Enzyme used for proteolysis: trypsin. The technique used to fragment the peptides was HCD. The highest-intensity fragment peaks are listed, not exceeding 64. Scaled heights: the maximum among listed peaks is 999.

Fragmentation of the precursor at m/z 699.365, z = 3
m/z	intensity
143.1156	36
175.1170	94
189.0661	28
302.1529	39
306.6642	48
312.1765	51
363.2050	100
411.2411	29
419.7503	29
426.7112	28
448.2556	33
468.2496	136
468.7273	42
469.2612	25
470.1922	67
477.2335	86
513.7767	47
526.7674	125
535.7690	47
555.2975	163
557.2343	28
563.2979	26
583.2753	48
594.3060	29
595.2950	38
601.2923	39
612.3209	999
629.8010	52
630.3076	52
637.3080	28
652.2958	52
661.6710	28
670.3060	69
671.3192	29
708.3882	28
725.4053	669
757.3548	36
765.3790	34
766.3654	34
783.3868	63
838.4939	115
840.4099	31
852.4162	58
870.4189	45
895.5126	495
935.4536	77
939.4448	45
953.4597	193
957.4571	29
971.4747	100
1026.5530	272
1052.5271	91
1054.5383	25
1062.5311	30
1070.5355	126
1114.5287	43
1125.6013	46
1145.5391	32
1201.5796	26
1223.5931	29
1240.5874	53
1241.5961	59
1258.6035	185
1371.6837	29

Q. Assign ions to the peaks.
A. y1 (175.1170); y2 (312.1765); y3 (411.2411); y5 (555.2975); y6 (612.3209); y6^2 (306.6642); y7 (725.4053); y7^2 (363.2050); y8 (838.4939); y8^2 (419.7503); y9 (895.5126); y9^2 (448.2556); y10 (1026.5530); y10^2 (513.7767); y11 (1125.6013); y19^3 (661.6710); b5 (583.2753); b6 (670.3060); b7 (783.3868); b8 (870.4189); b9 (971.4747); b10 (1070.5355); b11 (1201.5796); b12 (1258.6035); b13 (1371.6837); y6-H2O (594.3060); y6-NH3 (595.2950); y7-NH3 (708.3882); b6-H2O (652.2958); b7-H2O (765.3790); b7-NH3 (766.3654); b8-H2O (852.4162); b9-H2O (953.4597); b10-H2O (1052.5271); b12-H2O (1240.5874); b12-NH3 (1241.5961); internal MGI (302.1529)

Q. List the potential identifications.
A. LPENESLSTVMGILGSGVHR
ID confidence: 85%
Alternative assignments: PLENESLSTVMGILGSGVHR 10%